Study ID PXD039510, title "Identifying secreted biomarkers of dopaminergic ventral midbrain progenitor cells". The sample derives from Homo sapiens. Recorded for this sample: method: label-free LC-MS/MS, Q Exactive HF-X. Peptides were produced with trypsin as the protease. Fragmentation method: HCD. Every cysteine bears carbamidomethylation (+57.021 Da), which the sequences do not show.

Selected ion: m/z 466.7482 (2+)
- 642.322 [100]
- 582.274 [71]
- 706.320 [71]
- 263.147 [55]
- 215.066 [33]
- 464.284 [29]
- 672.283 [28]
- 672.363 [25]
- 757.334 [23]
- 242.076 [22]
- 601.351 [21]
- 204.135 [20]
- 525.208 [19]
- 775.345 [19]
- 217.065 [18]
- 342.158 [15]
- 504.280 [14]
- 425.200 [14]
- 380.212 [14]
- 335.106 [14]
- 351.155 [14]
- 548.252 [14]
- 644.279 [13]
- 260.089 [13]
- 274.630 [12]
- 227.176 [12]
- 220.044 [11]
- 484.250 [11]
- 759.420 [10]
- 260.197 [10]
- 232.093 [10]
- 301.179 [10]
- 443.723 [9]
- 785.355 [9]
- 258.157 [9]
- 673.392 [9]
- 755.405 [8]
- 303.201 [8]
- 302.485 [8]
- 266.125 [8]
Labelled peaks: 548.25 = y4, 274.63 = y4²⁺, 706.32 = y6, 227.18 = b2, 258.16 = y2-CH4SO, 484.25 = y4-CH4SO, 642.32 = y6-CH4SO, 755.41 = y7-CH4SO, 464.28 = b5-H2O
Sequences that fit: {"IISAPEM(ox)R": "fairly confident"}
Molecular formula: C39H69N11O13S
Calculated monoisotopic mass: 931.4797 Da
Matched intensity: 32%
Bonds covered: 2 of 7
From protein: Insulin-like growth factor-binding protein 5 (IGFBP5, P24593)
Protein positions: 177-184
Precursor neutral mass: 931.482 Da